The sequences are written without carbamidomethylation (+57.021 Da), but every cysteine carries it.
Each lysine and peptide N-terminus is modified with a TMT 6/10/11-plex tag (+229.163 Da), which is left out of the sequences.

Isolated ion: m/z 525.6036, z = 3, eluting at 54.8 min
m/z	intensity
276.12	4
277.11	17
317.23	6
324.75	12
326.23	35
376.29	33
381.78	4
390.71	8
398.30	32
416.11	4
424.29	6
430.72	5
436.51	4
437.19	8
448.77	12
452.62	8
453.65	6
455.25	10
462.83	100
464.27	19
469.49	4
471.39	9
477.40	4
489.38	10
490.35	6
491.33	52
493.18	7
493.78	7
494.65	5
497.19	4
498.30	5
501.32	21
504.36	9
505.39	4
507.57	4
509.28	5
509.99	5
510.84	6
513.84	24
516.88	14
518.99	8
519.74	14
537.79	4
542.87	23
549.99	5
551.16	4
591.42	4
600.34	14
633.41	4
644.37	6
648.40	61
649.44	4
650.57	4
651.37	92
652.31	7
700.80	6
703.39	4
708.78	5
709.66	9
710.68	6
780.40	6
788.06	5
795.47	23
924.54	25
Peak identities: y1 376.29 | y2 491.33 | y3 651.37 | y3 2+ 326.23 | y4 780.40 | y4 2+ 390.71 | y5 2+ 464.27 | y6 2+ 537.79 | b3 501.32 | b4 648.40 | b4 2+ 324.75 | b5 795.47 | b5 2+ 398.30 | b6 924.54 | b6 2+ 462.83 | b7 2+ 542.87 | b8 2+ 600.34 | y5-H2O 2+ 455.25 | precursor-H2O 3+ 519.74 | b4 13C 649.44 | y3 13C 652.31
Call: ATVM(ox)FECDK [99%]
Modified residues: oxidation on M4
Elemental formula: C62[13C]8H113N13[15N]2O21S2
Calculated monoisotopic mass: 1573.7886 Da
Matched intensity: 67%
Backbone bonds with an ion: 6 of 8
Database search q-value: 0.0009
Source protein: Membrane cofactor protein (CD46, P15529)
Position in protein: 250-258
Residues the ladder does not order: A1-V3

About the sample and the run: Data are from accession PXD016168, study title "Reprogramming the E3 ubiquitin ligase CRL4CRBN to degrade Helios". The origin of the sample is Homo sapiens. Experimental condition: run type: fraction series; strain: Jurkat; material: cells; health: T-cell acute lymphoblastic leukemia cell line; time: 4 hours; tmt channels: vehicle (DMSO) x3, ALV1 1 µM, ALV2 1 µM; fraction: 10. Proteolysis was carried out with trypsin. Spectra from Orbitrap Fusion Lumos, fragmentation method CID. Fragment m/z values are accurate only to about 0.5.